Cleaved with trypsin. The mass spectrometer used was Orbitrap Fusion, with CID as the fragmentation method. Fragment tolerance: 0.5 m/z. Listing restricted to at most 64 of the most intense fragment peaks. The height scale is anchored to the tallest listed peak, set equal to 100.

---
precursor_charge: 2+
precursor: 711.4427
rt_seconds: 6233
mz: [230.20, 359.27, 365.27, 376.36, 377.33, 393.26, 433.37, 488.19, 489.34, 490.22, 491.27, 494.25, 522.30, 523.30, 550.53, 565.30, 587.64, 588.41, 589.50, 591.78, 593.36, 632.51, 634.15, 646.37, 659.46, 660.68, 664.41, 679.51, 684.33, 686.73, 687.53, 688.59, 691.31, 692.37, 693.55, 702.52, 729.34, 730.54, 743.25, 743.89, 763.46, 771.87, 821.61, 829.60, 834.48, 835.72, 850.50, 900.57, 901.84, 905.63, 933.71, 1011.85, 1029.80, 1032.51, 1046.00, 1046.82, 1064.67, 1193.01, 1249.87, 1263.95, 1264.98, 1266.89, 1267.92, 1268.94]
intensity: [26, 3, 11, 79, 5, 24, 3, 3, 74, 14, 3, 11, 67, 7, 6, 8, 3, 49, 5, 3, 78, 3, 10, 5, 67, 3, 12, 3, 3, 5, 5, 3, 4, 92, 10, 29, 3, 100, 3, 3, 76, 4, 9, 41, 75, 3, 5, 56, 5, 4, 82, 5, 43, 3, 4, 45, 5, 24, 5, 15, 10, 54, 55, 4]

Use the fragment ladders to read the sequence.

The neutral mass of the precursor (m/z 711.4427, 2+) is 1420.871 Da.

The y series goes from the C-terminus, and its starting value is water plus a proton (19.018):
y1 376.36: +357.34 = K(+229.16)
y2 489.34: +112.98 = L/I
y3 588.41: +99.07 = V
y4 659.46: +71.05 = A
y5 730.54: +71.08 = A
y6 829.60: +99.06 = V
y7 900.57: +70.97 = A
y8 1029.80: +129.23 = E
Final y -> MH+: 392.08 = Y with the terminal +229.16

Beginning at a proton (1.007), read the b ions from the N-terminus:
b1 393.26: +392.25 = Y with the terminal +229.16
b2 522.30: +129.04 = E
b3 593.36: +71.06 = A
b4 692.37: +99.01 = V
b5 763.46: +71.09 = A
b6 834.48: +71.02 = A
End of the b ladder to MH+ - H2O: 569.39 = a gap of unknown composition

Calculated mass 1420.870 Da; matched peptide [TMT6plex]-YEAVAAVIK[TMT6plex]. The ladders do not distinguish L from I.

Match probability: 99%
Annotation:
- 376.36: y1
- 489.34: y2
- 588.41: y3
- 659.46: y4
- 730.54: y5
- 829.60: y6
- 900.57: y7
- 1029.80: y8
- 393.26: b1
- 522.30: b2
- 593.36: b3
- 692.37: b4
- 763.46: b5
- 834.48: b6
- 359.27: y1-NH3
- 365.27: a1
- 494.25: a2
- 565.30: a3
- 664.41: a4
- 905.63: a7
- 702.52: precursor-H2O^2
- 377.33: y1 M+1
- 490.22: y2 M+1
- 523.30: b2 M+1
- 589.50: y3 M+1
- 693.55: b4 M+1